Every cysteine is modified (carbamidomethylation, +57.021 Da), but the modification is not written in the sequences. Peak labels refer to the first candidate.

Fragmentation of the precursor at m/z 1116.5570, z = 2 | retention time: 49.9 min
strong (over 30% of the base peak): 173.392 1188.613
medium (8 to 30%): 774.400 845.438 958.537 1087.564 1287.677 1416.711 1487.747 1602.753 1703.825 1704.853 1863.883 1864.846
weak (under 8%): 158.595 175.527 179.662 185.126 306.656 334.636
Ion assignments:
774.400 → y6
845.438 → y7 +A
958.537 → y8 +L
1087.564 → y9 +E
1188.613 → y10 +T
1287.677 → y11 +V
1416.711 → y12 +E
1487.747 → y13 +A
1703.825 → y15 +TD
1863.883 → y16 +C
185.126 → b2 +LA
Candidate: LALACTDAEVTELAEELIDR, high, 99%
Mods: only the fixed ones | Molecular formula: C94H158N24O36S | Precursor error: +0.1 ppm | Intensity explained: 55% | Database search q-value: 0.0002 | From protein: Transcription-repair-coupling factor (mfd, A0A0D8FXS6) | Residues: 1008-1027 | Protein's organism: Ferrimicrobium acidiphilum | Residues whose order the peaks leave open: L1-A2, L3-A4, T6-D7, E15-R20

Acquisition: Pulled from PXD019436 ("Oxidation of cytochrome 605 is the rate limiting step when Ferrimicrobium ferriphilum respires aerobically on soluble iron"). Organism(s): Ferrimicrobium acidiphilum DSM 19497. Recorded for this sample: run type: fraction series; strain: DSM 19497; material: cells; fraction: basic reverse phase fraction 07. Digestion protease: trypsin. The spectra come from Orbitrap Fusion, and fragmentation was by HCD.